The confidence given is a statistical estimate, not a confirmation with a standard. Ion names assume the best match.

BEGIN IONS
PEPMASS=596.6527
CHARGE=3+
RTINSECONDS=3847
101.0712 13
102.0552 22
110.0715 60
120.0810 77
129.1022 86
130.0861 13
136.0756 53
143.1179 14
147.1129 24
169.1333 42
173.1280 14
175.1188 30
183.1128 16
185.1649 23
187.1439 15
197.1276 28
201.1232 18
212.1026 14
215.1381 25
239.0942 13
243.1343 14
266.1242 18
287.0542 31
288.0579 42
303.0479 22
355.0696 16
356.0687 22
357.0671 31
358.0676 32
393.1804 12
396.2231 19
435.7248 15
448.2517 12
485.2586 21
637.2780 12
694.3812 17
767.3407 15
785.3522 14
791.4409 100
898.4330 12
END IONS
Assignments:
175.12: y(1)
448.25: y(4)
694.38: y(6)
791.44: y(7)
396.22: y(7)++
266.12: b(3)
785.35: b(7)
393.18: b(7)++
898.43: b(8)
767.34: b(7)-H2O
101.07: a(2)
102.06: immonium E
110.07: immonium H
120.08: immonium F
First choice: AGHFDKEIVPVFVSSR
Match probability: 0.90
Close rivals: n/a
Mods: none
Chemical formula: C82H126N22O23
Mass error: -0.2 ppm
Intensity explained: 39%
Neutral mass: 1786.936 Da
Stretches of unproven order: A1-H3, F4-E7, V11-F12, V13-S15

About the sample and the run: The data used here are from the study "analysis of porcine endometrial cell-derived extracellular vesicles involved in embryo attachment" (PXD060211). Source species: Sus scrofa domesticus. Sample conditions: strain: primary endometrial cells; material: extracellular vesicles from cell culture medium; medium: DMEM without fetal bovine serum. Protein cleavage by trypsin. Instrument of acquisition: Q Exactive.